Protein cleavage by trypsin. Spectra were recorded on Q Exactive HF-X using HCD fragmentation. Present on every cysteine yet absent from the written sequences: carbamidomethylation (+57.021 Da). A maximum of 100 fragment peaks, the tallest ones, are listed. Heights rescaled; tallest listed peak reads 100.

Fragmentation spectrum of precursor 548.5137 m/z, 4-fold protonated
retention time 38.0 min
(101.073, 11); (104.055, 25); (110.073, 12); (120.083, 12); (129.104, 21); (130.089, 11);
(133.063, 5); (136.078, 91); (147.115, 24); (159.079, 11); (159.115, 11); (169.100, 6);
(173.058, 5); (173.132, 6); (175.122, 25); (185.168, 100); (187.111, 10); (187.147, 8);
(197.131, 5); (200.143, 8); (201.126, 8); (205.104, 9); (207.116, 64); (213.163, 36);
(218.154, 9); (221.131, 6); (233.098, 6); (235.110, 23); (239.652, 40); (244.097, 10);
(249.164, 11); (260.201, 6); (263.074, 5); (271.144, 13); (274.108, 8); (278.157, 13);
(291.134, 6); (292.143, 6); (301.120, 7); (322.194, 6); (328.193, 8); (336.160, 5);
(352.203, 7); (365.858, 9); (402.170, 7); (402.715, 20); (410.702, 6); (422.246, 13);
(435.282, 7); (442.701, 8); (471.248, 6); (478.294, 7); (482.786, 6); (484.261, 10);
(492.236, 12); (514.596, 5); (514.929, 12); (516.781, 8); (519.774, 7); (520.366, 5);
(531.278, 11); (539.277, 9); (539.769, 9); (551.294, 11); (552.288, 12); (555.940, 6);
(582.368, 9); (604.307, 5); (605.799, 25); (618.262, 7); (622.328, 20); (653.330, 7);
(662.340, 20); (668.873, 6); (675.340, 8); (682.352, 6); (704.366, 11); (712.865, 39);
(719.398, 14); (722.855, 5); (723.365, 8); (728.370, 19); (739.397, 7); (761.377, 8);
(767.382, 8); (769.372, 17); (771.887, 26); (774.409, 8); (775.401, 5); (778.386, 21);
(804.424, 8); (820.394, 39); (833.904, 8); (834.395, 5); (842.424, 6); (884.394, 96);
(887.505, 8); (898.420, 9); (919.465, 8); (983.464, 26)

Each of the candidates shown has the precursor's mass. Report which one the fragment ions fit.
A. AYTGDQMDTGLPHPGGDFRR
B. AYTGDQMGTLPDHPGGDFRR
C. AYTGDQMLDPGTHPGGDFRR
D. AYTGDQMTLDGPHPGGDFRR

Option D, AYTGDQMTLDGPHPGGDFRR.

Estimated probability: 0.99
Peak annotations: 101.073 = Imm-Q, 104.055 = Imm-M, 110.073 = Imm-H, 120.083 = Imm-F, 136.078 = Imm-Y, 175.122 = y1, 207.116 = a2, 235.110 = b2, 239.652 = y3++, 274.108 = internal TGD, 292.143 = internal GPH, 301.120 = internal GDQ, 336.160 = b3, 365.858 = y10+++, 402.170 = internal TGDQ, 402.715 = y7++, 471.248 = y8++, 478.294 = y3, 519.774 = y9++, 539.277 = y10-H2O++, 539.769 = y10-NH3++, 605.799 = y11++, 618.262 = b6-H2O, 653.330 = y12-H2O++, 662.340 = y12++, 712.865 = y13++, 778.386 = y14++, 804.424 = y7, 833.904 = y15-NH3++, 842.424 = y15++